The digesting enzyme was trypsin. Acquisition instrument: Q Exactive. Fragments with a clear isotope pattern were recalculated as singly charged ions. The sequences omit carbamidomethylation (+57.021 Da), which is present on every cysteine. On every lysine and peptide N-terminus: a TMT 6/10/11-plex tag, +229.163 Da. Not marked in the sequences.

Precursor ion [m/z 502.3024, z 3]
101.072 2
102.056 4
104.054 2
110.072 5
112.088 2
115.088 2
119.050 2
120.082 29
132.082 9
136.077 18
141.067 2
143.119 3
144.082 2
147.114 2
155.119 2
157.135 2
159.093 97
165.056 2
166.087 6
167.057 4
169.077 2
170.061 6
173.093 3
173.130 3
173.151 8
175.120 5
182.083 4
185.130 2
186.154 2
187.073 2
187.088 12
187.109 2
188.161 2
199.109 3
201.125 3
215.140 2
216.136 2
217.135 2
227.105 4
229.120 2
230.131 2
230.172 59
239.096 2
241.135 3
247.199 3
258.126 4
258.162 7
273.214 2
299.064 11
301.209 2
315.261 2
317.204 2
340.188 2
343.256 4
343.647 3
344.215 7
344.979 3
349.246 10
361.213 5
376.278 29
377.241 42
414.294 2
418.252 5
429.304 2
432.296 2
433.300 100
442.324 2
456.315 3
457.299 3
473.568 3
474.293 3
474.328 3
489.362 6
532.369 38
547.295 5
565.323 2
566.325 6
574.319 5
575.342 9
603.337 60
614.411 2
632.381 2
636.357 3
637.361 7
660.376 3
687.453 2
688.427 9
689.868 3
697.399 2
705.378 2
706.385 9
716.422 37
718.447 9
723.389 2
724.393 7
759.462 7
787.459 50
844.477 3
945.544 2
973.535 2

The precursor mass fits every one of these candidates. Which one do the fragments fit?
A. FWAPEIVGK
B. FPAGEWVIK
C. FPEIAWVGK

Answer: C
Matched b and y ions per candidate: 5 for A, 4 for B and 10 for C.

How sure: 99%
Ions assigned: 376.28 (y1) | 433.30 (y2) | 532.37 (y3) | 718.45 (y4) | 377.24 (b1) | 474.29 (b2) | 603.34 (b3) | 716.42 (b4) | 787.46 (b5) | 973.54 (b6) | 349.25 (a1) | 575.34 (a3) | 688.43 (a4) | 759.46 (a5) | 945.54 (a6) | 157.14 (int. IA-CO) | 185.13 (int. IA) | 199.11 (int. PE-CO) | 227.11 (int. PE) | 230.13 (int. AW-CO) | 258.13 (int. AW) | 340.19 (int. PEI) | 102.06 (immonium E) | 120.08 (immonium F) | 159.09 (immonium W) | 230.17 (cleaved tag)